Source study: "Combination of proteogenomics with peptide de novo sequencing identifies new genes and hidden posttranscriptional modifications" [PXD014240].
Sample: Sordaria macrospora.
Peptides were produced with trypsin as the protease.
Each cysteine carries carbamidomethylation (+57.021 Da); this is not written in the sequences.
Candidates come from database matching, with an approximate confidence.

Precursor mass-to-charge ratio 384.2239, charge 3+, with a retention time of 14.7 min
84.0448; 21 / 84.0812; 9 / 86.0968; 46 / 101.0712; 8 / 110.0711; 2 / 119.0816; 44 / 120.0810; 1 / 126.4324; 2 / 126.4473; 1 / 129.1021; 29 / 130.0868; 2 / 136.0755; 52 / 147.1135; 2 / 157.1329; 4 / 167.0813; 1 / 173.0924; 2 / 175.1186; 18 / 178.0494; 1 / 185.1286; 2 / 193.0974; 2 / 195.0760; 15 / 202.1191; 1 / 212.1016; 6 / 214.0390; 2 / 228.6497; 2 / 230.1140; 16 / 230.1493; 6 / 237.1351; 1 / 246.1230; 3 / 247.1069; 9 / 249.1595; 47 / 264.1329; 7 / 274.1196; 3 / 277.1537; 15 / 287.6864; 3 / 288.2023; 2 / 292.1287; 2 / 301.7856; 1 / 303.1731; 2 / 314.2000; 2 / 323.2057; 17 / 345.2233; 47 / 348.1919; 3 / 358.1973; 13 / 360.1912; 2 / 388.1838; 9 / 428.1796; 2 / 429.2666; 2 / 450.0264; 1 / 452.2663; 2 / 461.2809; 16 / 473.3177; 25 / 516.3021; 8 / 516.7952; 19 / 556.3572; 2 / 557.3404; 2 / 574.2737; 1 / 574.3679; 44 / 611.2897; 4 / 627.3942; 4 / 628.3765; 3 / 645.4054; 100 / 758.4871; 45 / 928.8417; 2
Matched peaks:
| m/z | ion |
|---|---|
| 175.1186 | y(1) |
| 288.2023 | y(2) |
| 345.2233 | y(3) |
| 473.3177 | y(4) |
| 574.3679 | y(5) |
| 287.6864 | y(5)++ |
| 645.4054 | y(6) |
| 323.2057 | y(6)++ |
| 758.4871 | y(7) |
| 461.2809 | y(8)++ |
| 230.1140 | b(2) |
| 228.6497 | y(4)-NH3++ |
| 556.3572 | y(5)-H2O |
| 557.3404 | y(5)-NH3 |
| 627.3942 | y(6)-H2O |
| 628.3765 | y(6)-NH3 |
| 314.2000 | y(6)-H2O++ |
| 516.3021 | y(9)-H2O++ |
| 516.7952 | y(9)-NH3++ |
| 212.1016 | b(2)-H2O |
| 202.1191 | a(2) |
| 157.1329 | int LA-CO |
| 173.0924 | int AT |
| 185.1286 | int LA |
| 230.1493 | int TK |
| 249.1595 | int YL-CO |
| 264.1329 | int QY-CO |
| 277.1537 | int YL |
| 292.1287 | int QY |
| 348.1919 | int YLA |
| 84.0448 | Q-NH3 immonium |
| 84.0812 | K-NH3 immonium |
| 86.0968 | L/I immonium |
| 101.0712 | Q immonium |
| 136.0755 | Y immonium |
Best match: TQYLATKGIR
Conf.: secure, 99%
Runners-up: none
Modified residues: none
Precursor mass error: -0.6 ppm
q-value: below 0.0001
From protein: 6-phosphogluconate dehydrogenase, decarboxylating (SMACR_02832, A0A8S9A005)
Protein positions: 115-124
Observed mass: 1149.650 Da
Stretches of unproven order: T1-Q2